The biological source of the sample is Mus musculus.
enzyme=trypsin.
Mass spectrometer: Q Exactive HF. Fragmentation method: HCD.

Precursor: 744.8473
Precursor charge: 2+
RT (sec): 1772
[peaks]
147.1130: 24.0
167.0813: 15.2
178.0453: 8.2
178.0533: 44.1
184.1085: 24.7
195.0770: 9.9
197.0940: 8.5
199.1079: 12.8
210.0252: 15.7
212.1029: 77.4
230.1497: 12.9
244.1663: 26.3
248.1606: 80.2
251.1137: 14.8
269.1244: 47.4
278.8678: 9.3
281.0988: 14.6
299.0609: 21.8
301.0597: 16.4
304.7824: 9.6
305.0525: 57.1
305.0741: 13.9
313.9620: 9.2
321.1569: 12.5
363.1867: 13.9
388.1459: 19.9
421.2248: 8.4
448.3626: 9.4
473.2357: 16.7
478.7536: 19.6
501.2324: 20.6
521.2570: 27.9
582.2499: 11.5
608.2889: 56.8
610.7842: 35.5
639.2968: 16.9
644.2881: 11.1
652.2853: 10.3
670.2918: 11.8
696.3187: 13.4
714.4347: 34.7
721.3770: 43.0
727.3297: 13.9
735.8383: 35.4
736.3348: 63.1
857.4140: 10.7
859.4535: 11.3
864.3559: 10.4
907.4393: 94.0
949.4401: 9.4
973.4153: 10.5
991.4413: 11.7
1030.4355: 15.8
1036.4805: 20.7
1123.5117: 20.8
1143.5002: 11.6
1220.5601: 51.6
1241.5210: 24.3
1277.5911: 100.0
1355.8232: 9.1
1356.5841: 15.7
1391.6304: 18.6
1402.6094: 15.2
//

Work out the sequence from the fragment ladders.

The neutral mass calculated from the precursor m/z 744.8473 and charge 2+ is 1487.680 Da.

The y-ion series, read from the C-terminus, with a start of 19.018 (water plus a proton):
y1 147.1130: +128.0952 = K
y2 248.1606: +101.0476 = T
y3 363.1867: +115.0261 = D
y5 521.2570: +158.0703 = a gap consistent with A + S, or G + T
y6 608.2889: +87.0319 = S
y7 721.3770: +113.0881 = L/I
y? 907.4393: +186.0623 = a gap consistent with W, or A + D, or E + G
y? 1036.4805: +129.0412 = E
y? 1123.5117: +87.0312 = S
y? 1220.5601: +97.0484 = P
y? 1277.5911: +57.0310 = G
y? 1391.6304: +114.0393 = N
The last y ion falls 97.06 short of MH+, which corresponds to P

The b ions, taken from the N-terminus, build up from a proton (1.007):
b2 212.1029: +211.0956 = a gap consistent with N + P
b3 269.1244: +57.0215 = G
b? 582.2499: +313.1255 = a gap that this step does not resolve
b? 1241.5210: +659.2711 = a gap that this step does not resolve
Subtracting water and the last b ion from MH+: 229.16 = a gap consistent with K + T

Putting the steps together: PNGPSE{186.0623}LS{158.0703}DTK. This is not a full sequence. I and L are not distinguished.

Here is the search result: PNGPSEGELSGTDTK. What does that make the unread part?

Gap 186.0623 -> GE (186.064)
Gap 158.0703 -> GT (158.069)
Peptide mass: 1487.674 Da (calculated).

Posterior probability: 0.99
Peak labels: y1+ at 147.11; a2+ at 184.11; b2-NH3+ at 195.08; b2+ at 212.10; y2-H2O+ at 230.15; y2+ at 248.16; b3-H2O+ at 251.11; b3+ at 269.12; y3+ at 363.19; y5+ at 521.26; b6+ at 582.25; y6+ at 608.29; y12++ at 610.78; y13++ at 639.30; y14++ at 696.32; y7+ at 721.38; p-H2O++ at 735.84; p-NH3++ at 736.33; y9+ at 907.44; y10+ at 1036.48; y11+ at 1123.51; y12+ at 1220.56; b13+ at 1241.52; y13+ at 1277.59; y14+ at 1391.63